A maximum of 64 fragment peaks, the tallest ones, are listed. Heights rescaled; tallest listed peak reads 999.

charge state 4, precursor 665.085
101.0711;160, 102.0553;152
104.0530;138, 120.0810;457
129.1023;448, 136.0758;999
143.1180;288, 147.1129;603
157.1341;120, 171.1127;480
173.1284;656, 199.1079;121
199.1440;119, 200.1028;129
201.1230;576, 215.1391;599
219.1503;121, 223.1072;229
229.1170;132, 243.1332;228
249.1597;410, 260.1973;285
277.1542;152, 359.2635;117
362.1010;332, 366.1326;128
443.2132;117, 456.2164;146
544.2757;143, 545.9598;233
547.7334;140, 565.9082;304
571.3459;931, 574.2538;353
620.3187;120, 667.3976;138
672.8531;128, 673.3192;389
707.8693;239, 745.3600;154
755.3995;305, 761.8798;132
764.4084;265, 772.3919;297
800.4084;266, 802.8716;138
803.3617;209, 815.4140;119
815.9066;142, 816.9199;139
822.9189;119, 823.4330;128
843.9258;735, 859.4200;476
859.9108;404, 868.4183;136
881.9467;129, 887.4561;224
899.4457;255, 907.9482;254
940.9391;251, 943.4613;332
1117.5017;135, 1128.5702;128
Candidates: {"MDDIVVVAQGSQASRNVSNDPDVIK": 0.99}
Molecular formula: C110H185N33O41S; Calculated monoisotopic mass: 2656.3126 Da; Matched intensity: 39%; Cleavages seen: 14 of 24
Fragment annotation: y5 (571.3459); y16^2 (843.9258); y1 (147.1129); y1-H2O (129.1023); b6 (673.3192); b5 (574.2538); b3 (362.1010); y18^2 (943.4613); b7 (772.3919); y2 (260.1973); y7 (800.4084); y17-NH3^2 (899.4457); y17^2 (907.9482); y13^2 (707.8693); y8 (887.4561); imm Q (101.0711); imm M (104.0530); y11-NH3^2 (620.3187); y15^2 (815.4140); int DDIV (443.2132); y3 (359.2635)

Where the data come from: Biological source: Homo sapiens. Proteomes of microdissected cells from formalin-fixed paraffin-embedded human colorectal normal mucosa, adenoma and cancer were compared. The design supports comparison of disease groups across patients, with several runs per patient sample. Sample conditions: material: colorectal tissue, microdissected cells (FFPE); clinical group: adenoma. Enzyme: trypsin. Fragmentation method: HCD.